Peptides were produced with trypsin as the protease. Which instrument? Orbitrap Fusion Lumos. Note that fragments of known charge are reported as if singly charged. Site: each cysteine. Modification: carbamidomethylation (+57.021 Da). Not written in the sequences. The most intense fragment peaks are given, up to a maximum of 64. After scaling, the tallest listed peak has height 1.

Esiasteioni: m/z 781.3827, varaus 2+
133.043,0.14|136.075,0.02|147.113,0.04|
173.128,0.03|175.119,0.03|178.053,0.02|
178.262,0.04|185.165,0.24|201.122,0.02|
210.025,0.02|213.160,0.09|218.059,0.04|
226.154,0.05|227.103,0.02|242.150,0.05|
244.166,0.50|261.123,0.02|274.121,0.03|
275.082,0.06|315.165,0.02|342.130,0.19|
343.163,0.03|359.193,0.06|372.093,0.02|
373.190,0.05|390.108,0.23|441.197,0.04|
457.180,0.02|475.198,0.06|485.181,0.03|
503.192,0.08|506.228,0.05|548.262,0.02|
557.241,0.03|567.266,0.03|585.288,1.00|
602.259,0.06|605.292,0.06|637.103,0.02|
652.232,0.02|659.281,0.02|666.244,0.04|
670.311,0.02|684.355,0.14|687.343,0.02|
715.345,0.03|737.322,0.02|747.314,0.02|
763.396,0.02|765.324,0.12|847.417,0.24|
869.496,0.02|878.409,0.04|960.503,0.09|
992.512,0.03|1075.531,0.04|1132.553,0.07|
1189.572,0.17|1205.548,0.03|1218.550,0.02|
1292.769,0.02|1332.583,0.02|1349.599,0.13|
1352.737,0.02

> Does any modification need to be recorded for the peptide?
No, there is none to report.

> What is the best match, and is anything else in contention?
VLCGGEVYVPEDPK
How sure: 0.99

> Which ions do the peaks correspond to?
y1 at 147.11; y2 at 244.17; y3 at 359.19; y5 at 585.29; y6 at 684.36; y7 at 847.42; y9 at 1075.53; y10 at 1132.55; y11 at 1189.57; y12 at 1349.60; b2 at 213.16; b3 at 373.19; b7 at 715.35; b8 at 878.41; y2-H2O at 226.15; y12-NH3 at 1332.58; a2 at 185.17; internal-CG at 218.06; internal-PE at 227.10; internal-LC at 274.12; internal-CGG at 275.08; internal-PED at 342.13; internal-GGEV at 343.16; internal-VPED at 441.20; immonium C(cam) at 133.04; immonium Y at 136.08